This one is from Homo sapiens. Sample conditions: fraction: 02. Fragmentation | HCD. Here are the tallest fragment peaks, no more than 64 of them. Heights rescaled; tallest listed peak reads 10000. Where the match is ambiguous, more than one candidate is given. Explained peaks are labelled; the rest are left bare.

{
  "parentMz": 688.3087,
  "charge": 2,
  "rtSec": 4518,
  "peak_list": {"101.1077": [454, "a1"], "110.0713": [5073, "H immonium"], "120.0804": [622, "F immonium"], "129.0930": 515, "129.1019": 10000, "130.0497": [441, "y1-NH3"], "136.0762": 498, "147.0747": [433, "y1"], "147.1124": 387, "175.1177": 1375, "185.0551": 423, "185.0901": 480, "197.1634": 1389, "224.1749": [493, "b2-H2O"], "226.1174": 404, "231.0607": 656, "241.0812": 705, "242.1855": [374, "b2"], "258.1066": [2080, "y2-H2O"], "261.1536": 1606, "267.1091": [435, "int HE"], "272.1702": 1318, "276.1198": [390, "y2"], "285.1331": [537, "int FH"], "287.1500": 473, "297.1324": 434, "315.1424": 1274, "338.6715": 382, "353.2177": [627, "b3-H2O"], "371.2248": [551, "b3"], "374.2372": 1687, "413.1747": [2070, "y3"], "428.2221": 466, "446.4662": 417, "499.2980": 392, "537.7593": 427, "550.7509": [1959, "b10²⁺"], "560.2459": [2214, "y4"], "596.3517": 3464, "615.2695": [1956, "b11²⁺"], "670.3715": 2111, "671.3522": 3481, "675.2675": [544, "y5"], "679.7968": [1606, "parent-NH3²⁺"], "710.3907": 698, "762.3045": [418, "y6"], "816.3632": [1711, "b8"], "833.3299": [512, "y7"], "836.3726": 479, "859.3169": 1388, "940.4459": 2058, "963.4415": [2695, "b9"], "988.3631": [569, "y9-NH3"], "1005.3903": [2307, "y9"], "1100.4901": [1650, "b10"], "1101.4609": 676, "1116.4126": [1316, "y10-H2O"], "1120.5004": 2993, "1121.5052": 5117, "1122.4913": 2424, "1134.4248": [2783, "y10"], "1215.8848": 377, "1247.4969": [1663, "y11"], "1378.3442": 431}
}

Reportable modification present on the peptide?
No, nothing to report.

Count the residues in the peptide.
12 residues long.

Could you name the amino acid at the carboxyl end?
Glutamine (Q).

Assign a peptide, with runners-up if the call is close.
KLEGDASDFHEQ
Match probability: 0.99

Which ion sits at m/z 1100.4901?
m/z 1100.4901 is labelled b10, which refers to the first 10 residues (KLEGDASDFH), charge 1+.

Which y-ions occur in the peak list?
y1, y2, y3, y4, y5, y6, y7, y9, y10 and y11.

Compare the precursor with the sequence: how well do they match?
Since the calculated m/z is 688.3099, the error works out to -1.7 ppm.